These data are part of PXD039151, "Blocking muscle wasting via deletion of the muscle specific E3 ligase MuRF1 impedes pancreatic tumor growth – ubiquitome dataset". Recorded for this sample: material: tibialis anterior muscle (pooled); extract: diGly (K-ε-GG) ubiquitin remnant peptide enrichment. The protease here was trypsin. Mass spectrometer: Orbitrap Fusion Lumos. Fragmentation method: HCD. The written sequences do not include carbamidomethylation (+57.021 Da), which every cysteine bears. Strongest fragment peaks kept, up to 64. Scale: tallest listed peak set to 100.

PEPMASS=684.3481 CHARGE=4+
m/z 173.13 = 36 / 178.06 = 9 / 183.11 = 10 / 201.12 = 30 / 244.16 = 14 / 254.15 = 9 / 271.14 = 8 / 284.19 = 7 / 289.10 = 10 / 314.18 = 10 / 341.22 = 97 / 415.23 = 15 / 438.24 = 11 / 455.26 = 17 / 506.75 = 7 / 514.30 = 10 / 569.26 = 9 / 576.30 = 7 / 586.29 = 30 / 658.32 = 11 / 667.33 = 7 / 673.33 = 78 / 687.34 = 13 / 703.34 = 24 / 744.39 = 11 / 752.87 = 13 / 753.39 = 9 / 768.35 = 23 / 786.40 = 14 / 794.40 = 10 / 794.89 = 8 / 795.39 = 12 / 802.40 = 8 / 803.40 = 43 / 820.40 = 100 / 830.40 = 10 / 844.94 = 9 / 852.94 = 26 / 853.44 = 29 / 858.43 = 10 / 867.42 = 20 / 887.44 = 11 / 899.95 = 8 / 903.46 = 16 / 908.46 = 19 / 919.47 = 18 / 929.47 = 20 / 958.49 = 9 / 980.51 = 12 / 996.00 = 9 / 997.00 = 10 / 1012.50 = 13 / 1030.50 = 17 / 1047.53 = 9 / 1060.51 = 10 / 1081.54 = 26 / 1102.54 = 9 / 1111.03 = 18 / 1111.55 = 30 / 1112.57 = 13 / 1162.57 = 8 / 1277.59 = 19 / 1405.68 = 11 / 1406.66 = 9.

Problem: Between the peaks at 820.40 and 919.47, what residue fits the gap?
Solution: The match is valine (V): gap 99.07, residue mass 99.07.

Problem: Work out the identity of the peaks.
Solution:
- y2, 244.16
- y3, 341.22
- y4, 455.26
- y5, 586.29
- y6, 673.33
- y7, 820.40
- y8, 919.47
- y9, 1047.53
- y10, 1162.57
- y11, 1277.59
- y12, 1405.68
- y12(2+), 703.34
- y13(2+), 752.87
- y14(2+), 803.40
- y15(2+), 852.94
- y16(2+), 903.46
- y19(2+), 996.00
- y20(2+), 1060.51
- y21(2+), 1111.03
- b2, 201.12
- b4, 514.30
- b6, 744.39
- b8, 858.43
- b9, 929.47
- b10, 1030.50
- b17(2+), 908.46
- y4-NH3, 438.24
- y5-NH3, 569.26
- y7-H2O, 802.40
- y14-H2O(2+), 794.40
- y14-NH3(2+), 794.89
- y18-H2O(2+), 958.49
- y21-NH3(2+), 1102.54
- b2-H2O, 183.11
- b3-H2O, 254.15
- b10-H2O, 1012.50
- b10-H2O(2+), 506.75
- b11-NH3, 1112.57
- b17-NH3(2+), 899.95
- a2, 173.13
- AK[GG] internal, 314.18
- TAK[GG] internal, 415.23
- y14-NH3(2+) M+1, 795.39
- y15(2+) M+1, 853.44

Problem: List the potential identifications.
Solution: VTAK[GG]TEGGATVTVKDDQVFSMNPPK
ID confidence: 99%

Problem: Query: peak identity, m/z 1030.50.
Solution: The identity of the m/z 1030.50 peak is b10: the first 10 residues (VTAKTEGGAT), charge 1+.

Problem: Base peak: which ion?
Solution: m/z 820.40 corresponds to y7, i.e. the last 7 residues (FSMNPPK), charge 1+.

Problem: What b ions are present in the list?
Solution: b2, b4, b6, b8, b9, b10 and b17.

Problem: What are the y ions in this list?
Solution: y2, y3, y4, y5, y6, y7, y8, y9, y10, y11, y12, y13, y14, y15, y16, y19, y20 and y21.